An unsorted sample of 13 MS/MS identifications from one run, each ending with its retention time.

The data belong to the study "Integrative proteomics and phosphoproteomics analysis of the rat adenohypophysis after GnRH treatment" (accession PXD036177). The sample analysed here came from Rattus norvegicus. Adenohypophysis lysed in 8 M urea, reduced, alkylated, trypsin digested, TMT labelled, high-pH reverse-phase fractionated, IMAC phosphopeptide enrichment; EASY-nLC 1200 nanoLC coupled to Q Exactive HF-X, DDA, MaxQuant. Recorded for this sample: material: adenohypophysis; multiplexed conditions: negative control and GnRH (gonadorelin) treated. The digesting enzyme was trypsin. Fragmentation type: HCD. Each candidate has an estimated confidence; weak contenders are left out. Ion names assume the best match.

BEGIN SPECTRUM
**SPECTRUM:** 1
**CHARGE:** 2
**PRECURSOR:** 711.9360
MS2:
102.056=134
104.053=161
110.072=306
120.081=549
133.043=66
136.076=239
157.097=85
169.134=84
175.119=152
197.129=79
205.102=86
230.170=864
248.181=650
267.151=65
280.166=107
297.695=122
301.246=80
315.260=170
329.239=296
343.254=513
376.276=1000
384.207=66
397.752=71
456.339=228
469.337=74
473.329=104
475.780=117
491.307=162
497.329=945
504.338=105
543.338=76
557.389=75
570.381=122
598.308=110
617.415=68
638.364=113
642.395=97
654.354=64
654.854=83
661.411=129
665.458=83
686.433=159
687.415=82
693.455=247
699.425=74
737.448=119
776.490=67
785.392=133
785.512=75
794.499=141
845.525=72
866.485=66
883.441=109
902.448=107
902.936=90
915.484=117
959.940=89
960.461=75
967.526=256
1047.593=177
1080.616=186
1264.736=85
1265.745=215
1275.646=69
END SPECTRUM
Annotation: 376.28 y(1), 491.31 y(2), 638.36 y(3), 737.45 y(4), 866.49 y(5), 967.53 y(6), 1080.62 y(7), 343.25 b(1), 456.34 b(2), 557.39 b(3), 686.43 b(4), 785.51 b(5), 1047.59 b(7), 315.26 a(1), 102.06 immonium E, 120.08 immonium F, 230.17 cleaved tag
Potential peptides:
#1 [TMT6plex]-LITEVFDK[TMT6plex] (confidence 0.99)
tR = 48.5 min

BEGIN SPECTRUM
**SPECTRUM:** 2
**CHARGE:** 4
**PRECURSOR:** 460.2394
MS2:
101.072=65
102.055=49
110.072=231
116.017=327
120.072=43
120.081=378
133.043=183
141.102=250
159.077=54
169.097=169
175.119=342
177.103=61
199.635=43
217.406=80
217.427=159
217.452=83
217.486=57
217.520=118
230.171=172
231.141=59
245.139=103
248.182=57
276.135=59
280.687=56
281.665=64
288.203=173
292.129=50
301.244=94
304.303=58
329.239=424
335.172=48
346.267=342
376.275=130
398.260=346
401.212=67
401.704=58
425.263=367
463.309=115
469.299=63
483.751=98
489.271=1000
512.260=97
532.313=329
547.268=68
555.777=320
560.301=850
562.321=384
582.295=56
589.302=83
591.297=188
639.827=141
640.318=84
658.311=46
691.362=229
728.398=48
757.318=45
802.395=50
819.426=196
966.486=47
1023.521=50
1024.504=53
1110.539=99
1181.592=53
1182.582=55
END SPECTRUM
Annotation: 175.12 y(1), 288.20 y(2), 425.26 y(3), 562.32 y(4), 281.67 y(4)++, 691.36 y(5), 819.43 y(6), 966.49 y(7), 483.75 y(7)++, 1023.52 y(8), 512.26 y(8)++, 1110.54 y(9), 555.78 y(9)++, 1181.59 y(10), 591.30 y(10)++, 639.83 y(11)++, 329.24 b(1), 489.27 b(2), 560.30 b(3), 728.40 b(5), 802.40 y(6)-NH3, 401.21 y(6)-H2O++, 401.70 y(6)-NH3++, 547.27 y(9)-NH3++, 582.30 y(10)-H2O++, 301.24 a(1), 532.31 a(3), 141.10 internal AP-CO, 159.08 internal AS, 169.10 internal AP, 276.14 internal FQ, 292.13 internal SGF, 101.07 immonium Q, 102.06 immonium E, 110.07 immonium H, 120.08 immonium F, 133.04 immonium C(cam), 230.17 cleaved tag
Potential peptides:
#1 [TMT6plex]-VC[Carbamidomethyl]APASGFQEHHIR (confidence 0.99)
tR = 20.1 min

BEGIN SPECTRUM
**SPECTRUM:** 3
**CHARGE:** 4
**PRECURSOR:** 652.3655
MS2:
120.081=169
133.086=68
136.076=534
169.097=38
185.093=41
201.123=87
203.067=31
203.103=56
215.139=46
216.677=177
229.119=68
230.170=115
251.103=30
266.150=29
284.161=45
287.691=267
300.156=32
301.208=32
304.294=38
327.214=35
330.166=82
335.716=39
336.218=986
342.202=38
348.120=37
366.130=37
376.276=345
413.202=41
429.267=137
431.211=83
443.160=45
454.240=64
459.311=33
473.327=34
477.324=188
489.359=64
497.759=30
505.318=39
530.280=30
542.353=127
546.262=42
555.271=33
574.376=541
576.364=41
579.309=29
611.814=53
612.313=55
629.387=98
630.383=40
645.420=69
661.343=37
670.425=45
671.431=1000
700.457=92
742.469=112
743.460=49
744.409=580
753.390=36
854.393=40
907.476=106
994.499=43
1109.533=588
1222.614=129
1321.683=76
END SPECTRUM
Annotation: 376.28 y(1), 477.32 y(2), 574.38 y(3), 287.69 y(3)++, 671.43 y(4), 336.22 y(4)++, 742.47 y(5), 301.21 b(1), 429.27 b(2), 542.35 b(3), 629.39 b(4), 744.41 b(5), 907.48 b(6), 994.50 b(7), 1109.53 b(8), 1222.61 b(9), 1321.68 b(10), 459.31 y(2)-H2O, 327.21 y(4)-H2O++, 169.10 internal AP, 185.09 internal TT-H2O, 201.12 internal LS, 203.07 internal SD, 203.10 internal TT, 215.14 internal TL, 229.12 internal DI, 251.10 internal YS, 266.15 internal APP, 300.16 internal DLA, 330.17 internal TLD, 342.20 internal LDL, 348.12 internal SDY-H2O, 366.13 internal SDY, 431.21 internal TTLD, 136.08 immonium Y, 230.17 cleaved tag
Potential peptides:
#1 [TMT6plex]-AQLSDYSDIVTTLDLAPPTK[TMT6plex] (confidence 0.99)
tR = 51.0 min

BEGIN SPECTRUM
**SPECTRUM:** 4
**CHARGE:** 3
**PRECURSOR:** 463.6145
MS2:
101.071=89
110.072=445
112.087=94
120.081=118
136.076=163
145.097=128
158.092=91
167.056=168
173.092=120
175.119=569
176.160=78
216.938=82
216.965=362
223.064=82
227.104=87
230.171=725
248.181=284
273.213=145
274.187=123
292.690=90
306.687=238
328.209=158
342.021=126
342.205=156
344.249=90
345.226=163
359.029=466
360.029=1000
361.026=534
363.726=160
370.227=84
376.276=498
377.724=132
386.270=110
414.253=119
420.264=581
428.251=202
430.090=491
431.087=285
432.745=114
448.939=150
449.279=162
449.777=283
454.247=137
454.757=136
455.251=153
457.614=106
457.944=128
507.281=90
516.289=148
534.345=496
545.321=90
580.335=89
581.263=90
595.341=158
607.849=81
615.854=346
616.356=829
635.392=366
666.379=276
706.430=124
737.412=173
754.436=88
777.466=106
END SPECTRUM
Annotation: 376.28 y(1), 534.35 y(3), 635.39 y(4), 706.43 y(5), 777.47 y(6), 386.27 b(1), 306.69 b(3)++, 342.21 b(4)++, 754.44 b(5), 377.72 b(5)++, 428.25 b(6)++, 507.28 b(8)++, 595.34 b(3)-NH3, 666.38 b(4)-NH3, 737.41 b(5)-NH3, 454.76 b(7)-H2O++, 455.25 b(7)-NH3++, 457.61 prec-H2O+++, 112.09 immonium R-NH3, 230.17 cleaved tag, 457.94 prec-H2O+++ 13C
Potential peptides:
#1 [TMT6plex]-RPEAATASK[TMT6plex] (confidence 0.99)
tR = 11.5 min

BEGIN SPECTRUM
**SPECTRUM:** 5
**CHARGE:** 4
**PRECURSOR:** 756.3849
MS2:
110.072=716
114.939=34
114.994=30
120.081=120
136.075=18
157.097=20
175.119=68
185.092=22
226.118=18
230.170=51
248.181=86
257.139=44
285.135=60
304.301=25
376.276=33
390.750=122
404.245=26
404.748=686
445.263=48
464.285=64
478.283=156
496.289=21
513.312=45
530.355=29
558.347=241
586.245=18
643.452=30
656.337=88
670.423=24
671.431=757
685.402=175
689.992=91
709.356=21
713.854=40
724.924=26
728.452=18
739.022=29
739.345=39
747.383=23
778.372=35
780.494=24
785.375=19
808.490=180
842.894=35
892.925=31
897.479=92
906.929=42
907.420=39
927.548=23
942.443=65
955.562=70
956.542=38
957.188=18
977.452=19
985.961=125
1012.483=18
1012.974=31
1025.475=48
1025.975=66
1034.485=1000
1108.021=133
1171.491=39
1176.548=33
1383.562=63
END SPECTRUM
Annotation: 175.12 y(1), 513.31 y(4), 685.40 y(6), 897.48 y(8), 656.34 y(11)++, 713.85 y(12)++, 778.37 y(13)++, 842.89 y(14)++, 906.93 y(15)++, 942.44 y(16)++, 985.96 y(17)++, 1034.49 y(18)++, 689.99 y(18)+++, 1108.02 y(19)++, 739.02 y(19)+++, 1176.55 y(20)++, 445.26 b(2), 558.35 b(3), 671.43 b(4), 808.49 b(5), 404.75 b(5)++, 955.56 b(6), 478.28 b(6)++, 709.36 b(16)+++, 496.29 y(4)-NH3, 977.45 y(17)-NH3++, 1025.48 y(18)-H2O++, 1025.98 y(18)-NH3++, 530.36 a(3), 780.49 a(5), 157.10 internal PS-CO, 185.09 internal PS, 226.12 internal PQ, 257.14 internal HF-CO, 285.14 internal HF, 110.07 immonium H, 120.08 immonium F, 230.17 cleaved tag
Potential peptides:
#1 [TMT6plex]-TNLLHFPSAQEEDREEPDATPQLR (confidence 0.99)
tR = 39.1 min

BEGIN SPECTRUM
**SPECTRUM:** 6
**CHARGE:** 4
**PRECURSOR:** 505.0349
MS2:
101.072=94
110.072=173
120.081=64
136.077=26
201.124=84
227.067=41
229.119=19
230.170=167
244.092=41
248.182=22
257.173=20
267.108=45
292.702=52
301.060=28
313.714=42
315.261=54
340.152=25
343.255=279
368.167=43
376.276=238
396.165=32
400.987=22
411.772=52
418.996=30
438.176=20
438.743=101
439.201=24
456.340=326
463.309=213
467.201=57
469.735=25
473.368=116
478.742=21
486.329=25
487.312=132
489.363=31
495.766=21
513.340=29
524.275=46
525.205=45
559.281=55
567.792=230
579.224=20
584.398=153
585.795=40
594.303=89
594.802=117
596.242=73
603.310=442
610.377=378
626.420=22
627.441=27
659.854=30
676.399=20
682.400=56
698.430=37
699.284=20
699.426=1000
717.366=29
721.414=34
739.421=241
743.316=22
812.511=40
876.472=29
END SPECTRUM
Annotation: 376.28 y(1), 463.31 y(2), 610.38 y(3), 739.42 y(4), 876.47 y(5), 438.74 y(5)++, 495.77 y(6)++, 524.28 y(7)++, 567.79 y(8)++, 603.31 y(9)++, 659.85 y(10)++, 717.37 y(11)++, 343.26 b(1), 456.34 b(2), 584.40 b(3), 699.43 b(4), 812.51 b(5), 721.41 y(4)-H2O, 559.28 y(8)-NH3++, 594.30 y(9)-H2O++, 594.80 y(9)-NH3++, 682.40 b(4)-NH3, 315.26 a(1), 201.12 internal DI-CO, 229.12 internal DI, 244.09 internal QD, 267.11 internal HE, 396.17 internal SGNH, 438.18 internal GNHE, 101.07 immonium Q, 110.07 immonium H, 120.08 immonium F, 230.17 cleaved tag
Potential peptides:
#1 [TMT6plex]-ILQDIASGNHEFSK[TMT6plex] (confidence 0.99)
tR = 44.8 min

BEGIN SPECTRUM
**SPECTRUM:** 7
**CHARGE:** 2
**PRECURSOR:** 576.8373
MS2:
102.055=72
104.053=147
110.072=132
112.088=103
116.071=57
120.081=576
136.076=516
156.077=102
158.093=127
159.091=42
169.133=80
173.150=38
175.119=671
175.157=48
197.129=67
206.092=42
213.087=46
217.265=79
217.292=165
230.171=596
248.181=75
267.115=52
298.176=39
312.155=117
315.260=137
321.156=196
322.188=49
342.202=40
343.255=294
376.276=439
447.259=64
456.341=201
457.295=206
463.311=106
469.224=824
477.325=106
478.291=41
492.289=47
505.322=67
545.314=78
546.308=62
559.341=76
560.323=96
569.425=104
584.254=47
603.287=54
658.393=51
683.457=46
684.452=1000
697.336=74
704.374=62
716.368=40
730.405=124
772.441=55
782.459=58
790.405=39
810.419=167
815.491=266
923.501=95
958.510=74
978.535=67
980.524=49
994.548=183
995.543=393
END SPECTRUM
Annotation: 175.12 y(1), 469.22 y(3), 584.25 y(4), 697.34 y(5), 810.42 y(6), 343.26 b(1), 456.34 b(2), 569.43 b(3), 684.45 b(4), 815.49 b(5), 158.09 y(1)-NH3, 321.16 y(2)-NH3, 315.26 a(1), 342.20 internal LLD, 104.05 immonium M, 112.09 immonium R-NH3, 136.08 immonium Y, 230.17 cleaved tag
Potential peptides:
#1 [TMT6plex]-LLLDMYR (confidence 0.90)
#2 [TMT6plex]-IILDMYR (confidence 0.05)
tR = 47.6 min

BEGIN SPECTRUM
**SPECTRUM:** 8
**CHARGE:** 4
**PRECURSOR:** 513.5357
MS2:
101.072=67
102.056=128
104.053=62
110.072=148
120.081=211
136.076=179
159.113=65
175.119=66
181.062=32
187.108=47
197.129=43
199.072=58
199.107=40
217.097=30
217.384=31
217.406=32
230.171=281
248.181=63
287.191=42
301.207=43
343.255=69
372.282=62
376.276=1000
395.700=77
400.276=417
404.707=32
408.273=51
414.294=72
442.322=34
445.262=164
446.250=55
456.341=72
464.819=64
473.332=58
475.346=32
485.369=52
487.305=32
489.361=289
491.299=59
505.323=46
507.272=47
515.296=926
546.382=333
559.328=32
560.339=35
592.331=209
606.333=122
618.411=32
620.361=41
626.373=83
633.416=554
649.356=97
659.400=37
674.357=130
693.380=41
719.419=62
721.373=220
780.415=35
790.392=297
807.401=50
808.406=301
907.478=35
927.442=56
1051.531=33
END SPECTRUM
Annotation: 376.28 y(1), 491.30 y(2), 606.33 y(3), 719.42 y(4), 649.36 y(9)++, 287.19 b(1), 400.28 b(2), 626.37 b(4), 372.28 a(2), 101.07 immonium Q, 102.06 immonium E, 110.07 immonium H, 230.17 cleaved tag
Potential peptides:
#1 [TMT6plex]-GLPEQLQEHAIDDK[TMT6plex] (confidence 0.99)
Likely interfering peptide: [TMT6plex]-GGTFESVSGIK[TMT6plex], 3+, precursor 513.97. Ions: 445.26 b(3), 489.36 y(2), 546.38 y(3), 592.33 b(4), 633.42 y(4), 721.37 b(5), 808.41 b(6), 907.48 b(7), 1051.53 b(9)
tR = 36.1 min

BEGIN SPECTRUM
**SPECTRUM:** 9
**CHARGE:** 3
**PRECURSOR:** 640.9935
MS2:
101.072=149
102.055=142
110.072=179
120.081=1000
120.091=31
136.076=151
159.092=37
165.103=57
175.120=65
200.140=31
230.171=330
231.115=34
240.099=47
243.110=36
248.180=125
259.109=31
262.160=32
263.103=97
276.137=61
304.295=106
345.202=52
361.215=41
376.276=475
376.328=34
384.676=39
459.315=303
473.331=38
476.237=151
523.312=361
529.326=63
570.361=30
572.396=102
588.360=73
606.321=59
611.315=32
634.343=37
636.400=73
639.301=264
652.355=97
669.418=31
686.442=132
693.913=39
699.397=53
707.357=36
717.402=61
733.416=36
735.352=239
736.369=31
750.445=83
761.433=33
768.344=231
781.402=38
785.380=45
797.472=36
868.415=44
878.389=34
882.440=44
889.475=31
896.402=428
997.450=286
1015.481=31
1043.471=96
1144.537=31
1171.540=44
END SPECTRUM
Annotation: 376.28 y(1), 523.31 y(2), 262.16 y(2)++, 636.40 y(3), 750.45 y(4), 476.24 b(2), 639.30 b(3), 768.34 b(4), 896.40 b(5), 1043.47 b(6), 1171.54 b(7), 459.32 y(2)-CH4SO, 572.40 y(3)-CH4SO, 686.44 y(4)-CH4SO, 733.42 y(4)-NH3, 878.39 b(5)-H2O, 1015.48 a(6), 243.11 internal QN, 276.14 internal QF, 101.07 immonium Q, 102.06 immonium E, 120.08 immonium F, 136.08 immonium Y, 230.17 cleaved tag
Potential peptides:
#1 [TMT6plex]-DMYEQFQNIM[Oxidation]K[TMT6plex] (confidence 0.99)
tR = 42.3 min

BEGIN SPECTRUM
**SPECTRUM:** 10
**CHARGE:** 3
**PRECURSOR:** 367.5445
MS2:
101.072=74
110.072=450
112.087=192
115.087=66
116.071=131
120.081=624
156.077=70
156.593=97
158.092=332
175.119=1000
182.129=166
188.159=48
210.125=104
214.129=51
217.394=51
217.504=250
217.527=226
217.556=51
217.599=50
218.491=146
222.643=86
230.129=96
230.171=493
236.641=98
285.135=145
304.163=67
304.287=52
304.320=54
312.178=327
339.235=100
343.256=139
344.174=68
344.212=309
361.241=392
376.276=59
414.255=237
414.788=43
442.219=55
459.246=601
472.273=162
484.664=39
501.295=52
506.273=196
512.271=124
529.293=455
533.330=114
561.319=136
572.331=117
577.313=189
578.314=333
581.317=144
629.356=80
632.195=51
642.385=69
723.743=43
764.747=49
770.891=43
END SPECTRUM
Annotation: 175.12 y(1), 312.18 y(2), 156.59 y(2)++, 459.25 y(3), 230.13 y(3)++, 572.33 y(4), 629.36 y(5), 344.21 b(1), 472.27 b(2), 529.29 b(3), 158.09 y(1)-NH3, 442.22 y(3)-NH3, 512.27 b(3)-NH3, 501.30 a(3), 285.14 internal FH, 101.07 immonium Q, 110.07 immonium H, 112.09 immonium R-NH3, 120.08 immonium F, 230.17 cleaved tag
Potential peptides:
#1 [TMT6plex]-NQGLFHR (confidence 0.99)
tR = 17.2 min

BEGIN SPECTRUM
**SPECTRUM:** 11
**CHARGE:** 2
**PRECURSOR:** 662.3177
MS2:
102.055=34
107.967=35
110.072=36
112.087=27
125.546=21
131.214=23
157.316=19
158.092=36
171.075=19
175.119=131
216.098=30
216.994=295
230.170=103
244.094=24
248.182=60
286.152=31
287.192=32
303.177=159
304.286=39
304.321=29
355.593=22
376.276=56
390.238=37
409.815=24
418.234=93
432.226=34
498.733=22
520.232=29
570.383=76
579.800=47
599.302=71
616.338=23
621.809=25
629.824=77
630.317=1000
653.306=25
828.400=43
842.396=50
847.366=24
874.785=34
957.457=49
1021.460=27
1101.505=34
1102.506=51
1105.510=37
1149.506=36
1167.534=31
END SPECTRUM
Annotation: 175.12 y(1), 303.18 y(2), 432.23 y(3), 287.19 b(1), 418.23 b(2), 1021.46 b(7), 1149.51 b(8), 158.09 y(1)-NH3, 286.15 y(2)-NH3, 842.40 y(7)-CH4SO, 957.46 b(7)-CH4SO, 390.24 a(2), 630.32 prec-CH4SO++, 653.31 prec-H2O++, 102.06 immonium E, 112.09 immonium R-NH3, 230.17 cleaved tag
Potential peptides:
#1 [TMT6plex]-GMPM[Oxidation]TEEQR (confidence 0.98)
tR = 14.1 min

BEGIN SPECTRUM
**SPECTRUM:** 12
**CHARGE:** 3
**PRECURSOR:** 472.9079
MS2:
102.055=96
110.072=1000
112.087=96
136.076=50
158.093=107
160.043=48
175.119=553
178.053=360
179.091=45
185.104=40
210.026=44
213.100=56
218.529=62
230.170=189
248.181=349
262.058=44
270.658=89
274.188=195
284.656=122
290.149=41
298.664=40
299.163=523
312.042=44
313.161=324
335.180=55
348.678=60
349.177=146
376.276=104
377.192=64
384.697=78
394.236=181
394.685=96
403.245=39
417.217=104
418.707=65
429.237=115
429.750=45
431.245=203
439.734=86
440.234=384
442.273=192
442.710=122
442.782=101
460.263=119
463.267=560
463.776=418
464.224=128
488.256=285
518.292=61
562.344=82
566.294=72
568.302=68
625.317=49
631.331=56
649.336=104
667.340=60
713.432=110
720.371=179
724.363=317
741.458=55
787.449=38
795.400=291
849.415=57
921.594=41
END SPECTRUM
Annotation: 175.12 y(1), 518.29 y(4), 649.34 y(5), 720.37 y(6), 849.42 y(7), 431.25 b(2), 568.30 b(3), 284.66 b(3)++, 349.18 b(4)++, 384.70 b(5)++, 158.09 y(1)-NH3, 102.06 immonium E, 110.07 immonium H, 112.09 immonium R-NH3, 230.17 cleaved tag
Potential peptides:
#1 [TMT6plex]-SNHEAMETLR (confidence 0.99)
tR = 14.4 min

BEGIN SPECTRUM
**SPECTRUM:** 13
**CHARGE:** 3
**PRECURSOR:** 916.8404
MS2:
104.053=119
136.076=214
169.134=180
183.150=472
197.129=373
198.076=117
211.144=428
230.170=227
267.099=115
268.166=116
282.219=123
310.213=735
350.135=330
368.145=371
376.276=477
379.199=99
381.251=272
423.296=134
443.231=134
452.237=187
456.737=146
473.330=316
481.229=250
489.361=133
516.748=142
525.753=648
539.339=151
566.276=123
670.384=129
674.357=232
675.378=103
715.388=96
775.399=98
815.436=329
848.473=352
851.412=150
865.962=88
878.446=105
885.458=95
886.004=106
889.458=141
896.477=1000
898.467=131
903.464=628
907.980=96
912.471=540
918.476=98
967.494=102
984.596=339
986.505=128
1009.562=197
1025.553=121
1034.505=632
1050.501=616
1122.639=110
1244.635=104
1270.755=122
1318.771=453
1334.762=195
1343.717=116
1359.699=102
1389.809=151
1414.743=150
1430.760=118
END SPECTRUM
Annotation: 376.28 y(1), 539.34 y(2), 670.38 y(3), 896.48 y(5), 1009.56 y(6), 1122.64 y(7), 1318.77 y(9), 1389.81 y(10), 674.36 b(4), 775.40 b(5), 903.46 b(6), 1050.50 b(7), 1359.70 b(10), 1430.76 b(11), 885.46 b(6)-H2O, 986.51 b(7)-CH4SO, 268.17 internal VAP, 310.21 internal PLV, 381.25 internal PLVA, 423.30 internal PVIL, 104.05 immonium M, 136.08 immonium Y, 230.17 cleaved tag
Potential peptides:
#1 [TMT6plex]-EVTDTQM[Oxidation]PLVAPVILPEMYK[TMT6plex] (confidence 0.95)
tR = 51.1 min